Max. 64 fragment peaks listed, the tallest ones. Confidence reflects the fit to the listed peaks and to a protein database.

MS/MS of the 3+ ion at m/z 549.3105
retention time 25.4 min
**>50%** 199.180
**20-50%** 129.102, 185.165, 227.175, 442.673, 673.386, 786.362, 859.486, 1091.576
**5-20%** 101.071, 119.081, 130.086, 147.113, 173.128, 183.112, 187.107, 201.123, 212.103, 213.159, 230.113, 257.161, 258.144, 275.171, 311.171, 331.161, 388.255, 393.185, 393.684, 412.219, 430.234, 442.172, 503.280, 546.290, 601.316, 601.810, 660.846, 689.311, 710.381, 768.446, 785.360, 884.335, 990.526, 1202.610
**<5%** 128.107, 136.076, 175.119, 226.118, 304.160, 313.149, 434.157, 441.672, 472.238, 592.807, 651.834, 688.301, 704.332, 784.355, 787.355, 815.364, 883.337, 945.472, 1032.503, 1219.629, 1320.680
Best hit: LIVTQTMK[+58.0055]GLDIQK
Certainty: 75%
Neutral mass: 1644.910 Da
Annotated peaks: 147.113 -> y1 | 275.171 -> y2 | 388.255 -> y3 | 503.280 -> y4 | 673.386 -> y6 | 859.486 -> y7 | 990.526 -> y8 | 1091.576 -> y9 | 546.290 -> y9^2 | 1219.629 -> y10 | 1320.680 -> y11 | 660.846 -> y11^2 | 710.381 -> y12^2 | 227.175 -> b2 | 129.102 -> y1-18 | 130.086 -> y1-17 | 257.161 -> y2-18 | 258.144 -> y2-17 | 1202.610 -> y10-17 | 601.316 -> y10-18^2 | 601.810 -> y10-17^2 | 651.834 -> y11-18^2 | 199.180 -> a2 | 173.128 -> int. VT-28 | 183.112 -> int. VT-18 | 185.165 -> int. IV-28 | 201.123 -> int. VT | 212.103 -> int. TQ-18 | 213.159 -> int. IV | 230.113 -> int. TQ | 313.149 -> int. TQT-18 | 331.161 -> int. TQT | 472.238 -> int. K[+58.0055]GLD | 101.071 -> immonium Q

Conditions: The peptides come from proteins digested with trypsin. MS instrument: Orbitrap Exploris 480.